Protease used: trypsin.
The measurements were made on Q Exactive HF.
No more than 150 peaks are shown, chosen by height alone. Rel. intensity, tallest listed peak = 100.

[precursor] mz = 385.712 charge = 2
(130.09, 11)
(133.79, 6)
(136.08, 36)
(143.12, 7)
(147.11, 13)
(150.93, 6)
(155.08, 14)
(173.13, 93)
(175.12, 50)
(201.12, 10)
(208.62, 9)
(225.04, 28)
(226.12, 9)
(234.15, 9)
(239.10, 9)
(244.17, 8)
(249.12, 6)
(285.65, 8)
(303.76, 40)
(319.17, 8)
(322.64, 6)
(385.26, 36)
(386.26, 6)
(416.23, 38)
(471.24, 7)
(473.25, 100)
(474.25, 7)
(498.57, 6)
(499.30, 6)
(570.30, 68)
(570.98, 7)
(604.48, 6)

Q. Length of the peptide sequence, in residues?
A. 8 residues long.

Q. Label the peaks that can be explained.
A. y1 +R 175.12, y3 +SG 319.17, y4 +P 416.23, y4++ 208.62, y5 +G 473.25, y6 +P 570.30, y6++ 285.65, b2 +SL 201.12, a2 173.13, PG internal 155.08, y5 13C 474.25

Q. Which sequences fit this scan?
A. SLPGPSGR
ID confidence: very high, 98%
Runners-up: -